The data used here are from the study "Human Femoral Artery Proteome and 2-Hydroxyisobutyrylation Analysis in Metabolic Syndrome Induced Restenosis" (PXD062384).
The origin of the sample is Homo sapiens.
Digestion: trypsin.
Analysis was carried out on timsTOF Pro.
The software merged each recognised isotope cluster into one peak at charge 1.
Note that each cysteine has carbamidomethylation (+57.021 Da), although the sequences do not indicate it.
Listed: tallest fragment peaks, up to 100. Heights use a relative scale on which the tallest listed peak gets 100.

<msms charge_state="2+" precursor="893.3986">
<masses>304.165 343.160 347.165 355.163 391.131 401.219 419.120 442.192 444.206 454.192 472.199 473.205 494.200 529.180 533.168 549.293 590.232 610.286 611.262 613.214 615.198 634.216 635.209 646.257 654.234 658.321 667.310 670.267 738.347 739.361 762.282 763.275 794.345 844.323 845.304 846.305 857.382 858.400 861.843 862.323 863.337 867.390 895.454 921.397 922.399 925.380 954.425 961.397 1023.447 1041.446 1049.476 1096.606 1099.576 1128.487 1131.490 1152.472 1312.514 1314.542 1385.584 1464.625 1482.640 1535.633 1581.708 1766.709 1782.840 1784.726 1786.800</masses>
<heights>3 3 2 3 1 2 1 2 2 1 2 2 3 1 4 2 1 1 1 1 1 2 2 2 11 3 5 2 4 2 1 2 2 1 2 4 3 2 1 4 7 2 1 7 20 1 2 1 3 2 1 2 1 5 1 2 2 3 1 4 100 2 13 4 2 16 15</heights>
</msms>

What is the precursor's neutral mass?
From (m/z − 1.00728) × 2 we get 1784.783 Da.

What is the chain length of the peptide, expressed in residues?
18 residues in total.

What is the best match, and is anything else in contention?
GFVPAGESSSEAGGENYK
Confidence in the match: 99%
Also possible: none found

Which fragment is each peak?
610.286 y5
667.310 y6
738.347 y7
867.390 y8
954.425 y9
1041.446 y10
1128.487 y11
1314.542 y13
1385.584 y14
1482.640 y15
1581.708 y16
304.165 b3
401.219 b4
658.321 b7
1023.447 y10-H2O
1464.625 y15-H2O
355.163 internal PAGE
442.192 internal PAGES

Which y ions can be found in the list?
y5, y6, y7, y8, y9, y10, y11, y13, y14, y15 and y16.